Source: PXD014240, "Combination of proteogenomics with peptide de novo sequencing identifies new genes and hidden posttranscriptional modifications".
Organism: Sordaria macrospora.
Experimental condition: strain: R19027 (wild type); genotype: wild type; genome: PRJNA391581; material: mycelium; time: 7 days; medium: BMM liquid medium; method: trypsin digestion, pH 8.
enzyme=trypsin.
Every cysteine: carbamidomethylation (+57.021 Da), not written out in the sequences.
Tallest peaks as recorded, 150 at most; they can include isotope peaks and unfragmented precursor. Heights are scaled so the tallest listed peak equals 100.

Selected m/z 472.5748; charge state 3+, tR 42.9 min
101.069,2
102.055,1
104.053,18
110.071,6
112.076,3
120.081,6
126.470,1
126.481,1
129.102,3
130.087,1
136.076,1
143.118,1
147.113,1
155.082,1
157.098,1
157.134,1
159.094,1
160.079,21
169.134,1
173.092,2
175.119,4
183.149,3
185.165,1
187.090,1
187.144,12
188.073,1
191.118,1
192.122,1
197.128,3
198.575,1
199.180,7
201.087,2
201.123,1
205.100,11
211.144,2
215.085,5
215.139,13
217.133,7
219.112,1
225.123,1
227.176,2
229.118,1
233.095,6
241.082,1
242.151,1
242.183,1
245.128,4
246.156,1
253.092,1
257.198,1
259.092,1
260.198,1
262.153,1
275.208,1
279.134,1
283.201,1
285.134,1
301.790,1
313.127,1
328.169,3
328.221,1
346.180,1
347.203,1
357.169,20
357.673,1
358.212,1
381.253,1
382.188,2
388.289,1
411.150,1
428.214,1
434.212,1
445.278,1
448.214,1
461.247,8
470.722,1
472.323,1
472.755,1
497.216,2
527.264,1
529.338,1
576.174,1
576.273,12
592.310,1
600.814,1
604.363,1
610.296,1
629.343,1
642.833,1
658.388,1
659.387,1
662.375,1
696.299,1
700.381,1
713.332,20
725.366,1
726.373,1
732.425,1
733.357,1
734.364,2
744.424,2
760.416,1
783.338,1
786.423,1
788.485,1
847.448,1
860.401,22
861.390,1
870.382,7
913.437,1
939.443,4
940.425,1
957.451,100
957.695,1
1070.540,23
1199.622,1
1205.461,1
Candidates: {"MTILPFHDNTAR": "99%"}
Modified residues: none | Theoretical neutral mass: 1414.7027 Da | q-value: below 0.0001 | Source protein: diacylglycerol O-acyltransferase (SMACR_04324, A0A8S9A6D7) | Position in protein: 213-224 | Order not shown by the fragments: none
Identified fragments:
* 175.12 = y1 +R
* 246.16 = y2 +A
* 347.20 = y3 +T
* 461.25 = y4 +N
* 576.27 = y5 +D
* 713.33 = y6 +H
* 357.17 = y6 2+
* 860.40 = y7 +F
* 957.45 = y8 +P
* 1070.54 = y9 +L
* 592.31 = y10 2+ +I
* 642.83 = y11 2+ +T
* 233.10 = b2 +MT
* 346.18 = b3 +I
* 696.30 = y6-NH3
* 939.44 = y8-H2O
* 940.43 = y8-NH3
* 470.72 = y8-NH3 2+
* 527.26 = y9-NH3 2+
* 215.09 = b2-H2O
* 328.17 = b3-H2O
* 205.10 = a2
* 155.08 = TA-H2O internal
* 173.09 = TA internal
* 183.15 = LP-CO internal
* 187.14 = TI-CO internal
* 197.13 = TI-H2O internal
* 199.18 = IL-CO internal
* 211.14 = LP internal
* 215.14 = TI internal
* 217.13 = PF-CO internal
* 227.18 = IL internal
* 245.13 = PF internal
* 253.09 = HD internal
* 285.13 = FH internal
* 328.22 = TIL internal
* 358.21 = LPF internal
* 382.19 = PFH internal
* 497.22 = PFHD internal
* 104.05 = immonium M
* 110.07 = immonium H
* 120.08 = immonium F
* 357.67 = y6 2+ iso1